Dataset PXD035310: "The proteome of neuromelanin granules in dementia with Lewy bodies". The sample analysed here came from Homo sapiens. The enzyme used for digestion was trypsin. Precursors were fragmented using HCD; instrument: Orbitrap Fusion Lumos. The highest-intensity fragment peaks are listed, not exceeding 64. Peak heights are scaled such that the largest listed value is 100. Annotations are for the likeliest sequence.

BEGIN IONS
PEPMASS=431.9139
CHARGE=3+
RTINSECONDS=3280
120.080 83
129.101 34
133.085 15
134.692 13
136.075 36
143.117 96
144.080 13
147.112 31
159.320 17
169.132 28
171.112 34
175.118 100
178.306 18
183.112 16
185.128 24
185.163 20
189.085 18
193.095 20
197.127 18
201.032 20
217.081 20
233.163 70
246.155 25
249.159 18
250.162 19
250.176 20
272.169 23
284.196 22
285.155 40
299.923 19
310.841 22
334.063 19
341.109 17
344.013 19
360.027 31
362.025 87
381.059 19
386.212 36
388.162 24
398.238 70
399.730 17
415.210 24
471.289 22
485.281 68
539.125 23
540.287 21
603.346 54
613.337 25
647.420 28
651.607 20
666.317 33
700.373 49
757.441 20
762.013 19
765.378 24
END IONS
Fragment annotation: 175.118 (y1+ +R), 272.169 (y2+ +P), 386.212 (y3+ +N), 485.281 (y4+ +V), 613.337 (y5+ +Q), 700.373 (y6+ +S), 171.112 (b1+ +[+57.0215]-L), 285.155 (b2+ +N), 398.238 (b3+ +I), 143.117 (a1+)
Peptide: [+57.0215]-LNIPVSQVNPR
Match confidence: fairly high
Modified residues: carbamidomethylation on the N-terminus; Formula: C56H96N18O17; Matched intensity: 31%; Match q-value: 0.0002; Observed mass: 1292.720 Da